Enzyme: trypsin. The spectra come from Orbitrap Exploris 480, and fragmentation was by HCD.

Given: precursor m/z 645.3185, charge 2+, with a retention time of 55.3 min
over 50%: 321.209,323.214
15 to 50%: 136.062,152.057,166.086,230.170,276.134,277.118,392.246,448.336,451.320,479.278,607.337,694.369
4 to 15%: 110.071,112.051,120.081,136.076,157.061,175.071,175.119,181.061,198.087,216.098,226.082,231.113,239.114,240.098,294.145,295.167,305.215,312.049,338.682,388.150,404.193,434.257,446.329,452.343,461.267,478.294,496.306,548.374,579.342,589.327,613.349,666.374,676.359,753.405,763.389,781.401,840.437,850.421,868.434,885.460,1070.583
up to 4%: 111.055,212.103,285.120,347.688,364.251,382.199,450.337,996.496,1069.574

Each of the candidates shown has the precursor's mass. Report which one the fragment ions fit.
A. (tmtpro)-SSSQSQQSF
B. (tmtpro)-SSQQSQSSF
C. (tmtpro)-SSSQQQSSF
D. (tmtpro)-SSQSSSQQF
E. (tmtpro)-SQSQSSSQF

D, (tmtpro)-SSQSSSQQF.

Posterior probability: 0.99
Assignments: 120.081 immonium F; 166.086 y1; 276.134 y2-18; 277.118 y2-17; 294.145 y2; 305.215 cleaved tag; 364.251 a1; 392.246 b1; 404.193 y3-18; 461.267 b2-18; 479.278 b2; 579.342 a3; 589.327 b3-18; 607.337 b3; 666.374 a4; 676.359 b4-18; 694.369 b4; 753.405 a5; 763.389 b5-18; 781.401 b5; 840.437 a6; 850.421 b6-18; 868.434 b6; 996.496 b7